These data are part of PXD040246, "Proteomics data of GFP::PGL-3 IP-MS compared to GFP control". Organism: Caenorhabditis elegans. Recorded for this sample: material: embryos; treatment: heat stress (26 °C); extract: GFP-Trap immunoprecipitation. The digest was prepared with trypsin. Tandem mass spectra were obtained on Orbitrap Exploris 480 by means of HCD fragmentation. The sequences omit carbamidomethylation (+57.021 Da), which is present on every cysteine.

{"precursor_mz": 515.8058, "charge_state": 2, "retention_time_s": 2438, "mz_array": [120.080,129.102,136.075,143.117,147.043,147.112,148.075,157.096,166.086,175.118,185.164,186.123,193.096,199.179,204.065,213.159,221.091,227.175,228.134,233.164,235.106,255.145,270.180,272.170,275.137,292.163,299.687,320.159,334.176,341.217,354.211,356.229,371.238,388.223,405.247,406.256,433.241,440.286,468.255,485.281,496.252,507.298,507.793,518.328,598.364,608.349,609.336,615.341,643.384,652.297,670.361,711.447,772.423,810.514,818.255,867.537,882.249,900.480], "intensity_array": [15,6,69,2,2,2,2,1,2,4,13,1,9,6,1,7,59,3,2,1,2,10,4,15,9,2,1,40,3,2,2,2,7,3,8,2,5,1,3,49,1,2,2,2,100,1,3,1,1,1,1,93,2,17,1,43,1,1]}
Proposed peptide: YGVIINVPR
P(correct): 99%
PTMs: none
Elemental formula: C48H79N13O12
Bonds covered: 8 of 8
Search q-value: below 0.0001
Source protein: K Homology domain-containing protein (vgln-1, Q17832)
Protein's organism: Caenorhabditis elegans
Residues the ladder does not order: none
Identified fragments: {"129.102": "internal GV-CO", "136.075": "immonium Y", "157.096": "internal GV", "175.118": "y1", "185.164": "internal VI-CO", "193.096": "a2", "199.179": "internal II-CO", "213.159": "internal VI", "221.091": "b2", "227.175": "internal II", "228.134": "internal IN", "255.145": "y2-NH3", "270.180": "internal GVI", "272.170": "y2", "292.163": "a3", "299.687": "y5(2+)", "320.159": "b3", "341.217": "internal IIN", "354.211": "y3-NH3", "356.229": "y6(2+)", "371.238": "y3", "405.247": "a4", "433.241": "b4", "440.286": "internal VIIN", "468.255": "y4-NH3", "485.281": "y4", "598.364": "y5", "711.447": "y6", "810.514": "y7", "867.537": "y8"}